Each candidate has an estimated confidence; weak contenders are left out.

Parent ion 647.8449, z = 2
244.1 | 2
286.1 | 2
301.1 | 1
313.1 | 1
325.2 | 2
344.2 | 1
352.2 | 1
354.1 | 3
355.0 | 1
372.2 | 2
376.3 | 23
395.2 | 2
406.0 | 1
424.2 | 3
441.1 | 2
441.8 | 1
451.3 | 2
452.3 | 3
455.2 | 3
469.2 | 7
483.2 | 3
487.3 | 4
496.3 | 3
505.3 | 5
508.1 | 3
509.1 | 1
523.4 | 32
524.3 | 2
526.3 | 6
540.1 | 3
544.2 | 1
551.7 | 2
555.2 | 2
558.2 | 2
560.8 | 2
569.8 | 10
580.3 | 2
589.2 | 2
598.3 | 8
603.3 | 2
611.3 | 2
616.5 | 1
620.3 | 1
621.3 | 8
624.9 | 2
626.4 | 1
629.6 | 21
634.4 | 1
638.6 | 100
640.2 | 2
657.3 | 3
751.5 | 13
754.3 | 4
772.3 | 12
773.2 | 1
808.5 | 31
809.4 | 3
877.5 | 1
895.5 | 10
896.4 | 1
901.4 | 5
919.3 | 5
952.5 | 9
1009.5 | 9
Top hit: VGEGGSGIDFK[+229.1629] (confidence 99%)
Modifications: a TMT 6/10/11-plex tag on K11
Calculated monoisotopic mass: 1293.6768 Da
Precursor mass error: -1.2 ppm
Bond coverage: 10 of 10
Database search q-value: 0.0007
From protein: E3 ubiquitin-protein ligase HUWE1 (Huwe1, Q7TMY8)
Position in protein: 3561-3571
Species: Mus musculus
Explained peaks: {"523.4": "y2", "808.5": "y5", "376.3": "y1", "751.5": "y4", "772.3": "b9", "569.8": "y9++", "895.5": "y6", "1009.5": "y8", "952.5": "y7", "598.3": "y10++", "621.3": "y3-NH3", "469.2": "b6-H2O", "526.3": "b7-H2O", "901.4": "b10-H2O", "919.3": "b10", "487.3": "b6", "754.3": "b9-H2O", "809.4": "y5 isotope", "657.3": "b8", "524.3": "y2 isotope", "896.4": "y6 isotope", "773.2": "b9 isotope"}

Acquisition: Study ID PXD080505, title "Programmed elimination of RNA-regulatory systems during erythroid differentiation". The study's record names Homo sapiens and Mus musculus. Sorted reticulocytes lysed in urea, reduced/alkylated, chloroform-methanol precipitated, Trypsin/LysC digested, TMT labeled, pooled, basic pH reversed-phase fractionated (12 fractions), nanoLC on Accucore C18, Orbitrap Lumos/Ascend with FAIMS in SPS-MS3 mode. Recorded for this sample: material: sorted blood reticulocytes; method: TMT multiplexed, SPS-MS3 with FAIMS; fraction: BPRP fraction 08. The enzyme used for digestion was trypsin. MS2 fragmentation method: CID. MS2 resolution: low (0.5 m/z tolerance).